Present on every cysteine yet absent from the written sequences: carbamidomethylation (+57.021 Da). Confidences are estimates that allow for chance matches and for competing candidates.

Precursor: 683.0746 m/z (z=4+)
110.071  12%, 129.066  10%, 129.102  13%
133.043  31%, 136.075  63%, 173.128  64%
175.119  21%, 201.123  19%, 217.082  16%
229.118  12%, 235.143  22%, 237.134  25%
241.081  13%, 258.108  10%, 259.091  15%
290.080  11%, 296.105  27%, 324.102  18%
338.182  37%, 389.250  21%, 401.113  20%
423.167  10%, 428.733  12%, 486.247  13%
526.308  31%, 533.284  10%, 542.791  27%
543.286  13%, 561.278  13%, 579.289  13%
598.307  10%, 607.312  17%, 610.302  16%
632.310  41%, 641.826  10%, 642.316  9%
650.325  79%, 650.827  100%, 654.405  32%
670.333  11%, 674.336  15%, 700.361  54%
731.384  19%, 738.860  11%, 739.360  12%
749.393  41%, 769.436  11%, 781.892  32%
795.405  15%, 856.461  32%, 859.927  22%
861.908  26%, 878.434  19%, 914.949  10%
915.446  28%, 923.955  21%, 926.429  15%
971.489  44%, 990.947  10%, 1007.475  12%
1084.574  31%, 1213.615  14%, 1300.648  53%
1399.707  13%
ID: VHTPSGAVEECYVSELDSDKHTIR (confident, 98%)
Modified residues: only the fixed ones
Formula: C115H181N33O42S
Cleavages seen: 19 of 23
Precursor neutral mass: 2728.269 Da
Order taken from the database: V1-H2, P4-G6, T22-I23
Fragment assignments: y1 at 175.119, y3 at 389.250, y4 at 526.308, y5 at 654.405, y6 at 769.436, y7 at 856.461, y7²⁺ at 428.733, y8 at 971.489, y8²⁺ at 486.247, y9 at 1084.574, y9²⁺ at 542.791, y10 at 1213.615, y10²⁺ at 607.312, y11 at 1300.648, y11²⁺ at 650.827, y12 at 1399.707, y12²⁺ at 700.361, y13²⁺ at 781.892, y14²⁺ at 861.908, y15²⁺ at 926.429, y16²⁺ at 990.947, b2 at 237.134, b3 at 338.182, b6 at 579.289, b7 at 650.325, b8 at 749.393, b9 at 878.434, b10 at 1007.475, y10-H2O²⁺ at 598.307, y11-H2O²⁺ at 641.826, y11-NH3²⁺ at 642.316, b6-H2O at 561.278, b7-H2O at 632.310, b8-H2O at 731.384, internal-GA at 129.066, internal-VE-CO at 201.123, internal-SE at 217.082, internal-VE at 229.118, internal-EE-H2O at 241.081, internal-EE at 259.091, internal-EC at 290.080, internal-CY-CO at 296.105, internal-CY at 324.102, internal-CYV at 423.167, imm(H) at 110.071, imm(C(cam)) at 133.043, imm(Y) at 136.075

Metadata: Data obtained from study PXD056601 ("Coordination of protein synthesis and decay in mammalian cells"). Derived from Mus musculus. The study asks how changes in global protein synthesis rates alter protein degradation and dilution rates in mammalian cells. It combines live-cell imaging and modelling with label-free proteomics of mouse fibroblasts (NIH/3T3) and mouse embryonic stem cells (CGR8) treated with cycloheximide or DMSO vehicle. Digestion of the proteins employed trypsin. Fragmentation was carried out by HCD, with Orbitrap Exploris 480 as the instrument.